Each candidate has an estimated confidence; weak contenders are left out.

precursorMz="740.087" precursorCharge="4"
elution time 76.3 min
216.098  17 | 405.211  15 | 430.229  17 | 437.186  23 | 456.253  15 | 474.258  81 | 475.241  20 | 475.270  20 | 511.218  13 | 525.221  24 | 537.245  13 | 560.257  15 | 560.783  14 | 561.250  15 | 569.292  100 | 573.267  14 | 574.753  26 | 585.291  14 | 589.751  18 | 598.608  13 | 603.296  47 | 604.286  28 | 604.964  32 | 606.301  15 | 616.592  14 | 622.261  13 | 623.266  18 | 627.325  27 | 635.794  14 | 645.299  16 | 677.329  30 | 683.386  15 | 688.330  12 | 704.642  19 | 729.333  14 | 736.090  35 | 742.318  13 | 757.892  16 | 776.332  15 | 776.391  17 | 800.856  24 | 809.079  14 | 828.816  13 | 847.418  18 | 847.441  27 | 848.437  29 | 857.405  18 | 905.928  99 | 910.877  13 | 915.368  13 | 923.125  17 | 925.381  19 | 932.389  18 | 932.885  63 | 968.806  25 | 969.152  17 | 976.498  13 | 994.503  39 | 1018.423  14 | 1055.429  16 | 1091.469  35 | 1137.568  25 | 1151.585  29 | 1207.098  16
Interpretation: IGYASQGVAFVPISGWHGDNM[Oxidation]IEPTEK, carrying a calcium ion in place of two protons (+37.947 Da) at an undetermined site
Assignment confidence: 0.30
Annotated peaks: 405.211 b4; 456.253 y4-H2O; 474.258 y4; 622.261 y16^3+; 677.329 b7; 776.391 b8; 847.441 b9; 932.885 y16^2+; 976.498 b10-H2O; 994.503 b10; 1091.469 y19^2+

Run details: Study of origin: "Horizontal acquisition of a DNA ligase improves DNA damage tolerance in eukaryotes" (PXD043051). The analysed material came from Adineta vaga. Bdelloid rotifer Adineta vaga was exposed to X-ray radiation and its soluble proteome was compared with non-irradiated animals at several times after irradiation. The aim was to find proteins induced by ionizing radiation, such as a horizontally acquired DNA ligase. Experimental condition: material: whole animal soluble protein extract. Digestion enzyme: trypsin. Acquisition was done on timsTOF Pro.